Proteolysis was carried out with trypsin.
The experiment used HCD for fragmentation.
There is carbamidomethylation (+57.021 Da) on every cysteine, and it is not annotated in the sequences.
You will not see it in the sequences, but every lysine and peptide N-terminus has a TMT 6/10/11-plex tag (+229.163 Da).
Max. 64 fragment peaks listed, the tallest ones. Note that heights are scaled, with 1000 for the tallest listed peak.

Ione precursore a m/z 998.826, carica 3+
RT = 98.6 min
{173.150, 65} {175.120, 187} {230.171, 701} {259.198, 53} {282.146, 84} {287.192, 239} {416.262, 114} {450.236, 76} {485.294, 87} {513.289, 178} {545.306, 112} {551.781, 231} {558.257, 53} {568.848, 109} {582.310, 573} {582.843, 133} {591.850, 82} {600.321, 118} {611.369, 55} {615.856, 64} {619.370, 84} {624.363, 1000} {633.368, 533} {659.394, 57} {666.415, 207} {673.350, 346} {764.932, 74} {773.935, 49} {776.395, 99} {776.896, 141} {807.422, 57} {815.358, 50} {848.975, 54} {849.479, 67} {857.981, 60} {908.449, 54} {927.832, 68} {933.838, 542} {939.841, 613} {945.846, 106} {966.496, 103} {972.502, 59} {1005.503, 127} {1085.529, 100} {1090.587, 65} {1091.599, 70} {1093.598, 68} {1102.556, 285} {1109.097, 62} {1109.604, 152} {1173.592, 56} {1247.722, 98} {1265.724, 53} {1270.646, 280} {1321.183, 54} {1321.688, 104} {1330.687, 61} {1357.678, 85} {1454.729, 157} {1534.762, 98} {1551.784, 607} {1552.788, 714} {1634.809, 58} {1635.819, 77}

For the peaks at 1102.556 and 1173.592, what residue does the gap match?
Delta = 71.036; match: alanine (A) (residue mass 71.037).

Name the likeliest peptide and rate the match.
GPES(+79.97)PQKT(+79.97)PPSPAPPSFEEQLR
Confidence: high, 99%

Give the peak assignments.
175.12 -> y(1); 230.17 -> tag ion; 259.20 -> a(1); 282.15 -> int. PPS; 287.19 -> b(1); 416.26 -> y(3); 450.24 -> int. PPSPA; 485.29 -> a(3); 513.29 -> b(3); 545.31 -> y(4); 551.78 -> y(9)(2+); 558.26 -> int. PPSFE; 582.31 -> b(4)-98; 582.84 -> b(7)-98(2+); 673.35 -> b(8)-98(2+); 776.40 -> y(14)(2+); 776.90 -> y(14)(2+) 13C; 807.42 -> b(6)-98; 908.45 -> y(7); 1005.50 -> y(8); 1085.53 -> y(9)-17; 1102.56 -> y(9); 1109.10 -> y(18)-98(2+); 1109.60 -> y(18)-98(2+) 13C; 1173.59 -> y(10); 1270.65 -> y(11); 1357.68 -> y(12); 1454.73 -> y(13); 1534.76 -> y(14)-17; 1551.78 -> y(14); 1552.79 -> y(14) 13C; 1634.81 -> y(15)-98; 1635.82 -> y(15)-98 13C

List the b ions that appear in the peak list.
b1 and b3.